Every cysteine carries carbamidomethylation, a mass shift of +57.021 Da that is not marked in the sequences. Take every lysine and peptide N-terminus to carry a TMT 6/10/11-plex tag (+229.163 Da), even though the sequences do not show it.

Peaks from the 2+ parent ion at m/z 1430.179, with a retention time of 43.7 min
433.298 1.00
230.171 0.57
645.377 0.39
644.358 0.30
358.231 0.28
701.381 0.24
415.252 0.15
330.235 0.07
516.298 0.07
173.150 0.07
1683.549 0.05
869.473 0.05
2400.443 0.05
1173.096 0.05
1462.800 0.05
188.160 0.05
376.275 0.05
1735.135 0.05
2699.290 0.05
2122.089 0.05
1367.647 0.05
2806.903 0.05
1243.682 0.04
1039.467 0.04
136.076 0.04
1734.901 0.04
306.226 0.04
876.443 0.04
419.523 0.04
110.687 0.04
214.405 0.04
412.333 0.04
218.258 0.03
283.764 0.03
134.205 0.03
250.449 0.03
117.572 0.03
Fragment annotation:
376.28 y_1 +K
433.30 y_2 +G
645.38 y_4 +PD
876.44 y_6 +AC
358.23 b_1 +Q
415.25 b_2 +G
516.30 b_3 +T
644.36 b_4 +Q
701.38 b_5 +G
869.47 b_7 +PA
330.24 a_1
136.08 immonium Y
230.17 intact tag
Candidate: QGTQGPAGSSNGFYEICACPDGK
Match probability: 90%
Other candidates: none
Mods: only the fixed ones
Theoretical neutral mass: 2858.3369 Da
Intensity explained: 76%
Bond coverage: 10 of 22
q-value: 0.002
Protein: Gamma-sarcoglycan (Sgcg, P82348)
Location: 249-271
Neutral mass: 2858.343 Da
Order taken from the database: P6-A7, G8-C17, A18-C19, P20-D21

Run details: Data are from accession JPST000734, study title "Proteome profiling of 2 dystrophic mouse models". The sample was sourced from Mus musculus. Experimental condition: strain: C57BL/6 background; material: tibialis anterior muscle; health: mixed: healthy and Duchenne muscular dystrophy models; multiplexed genotypes: wild type, mdx, mdx52 (3 mice each); fraction: IEF fraction 43. Enzyme: trypsin. Measured on Q Exactive (HCD).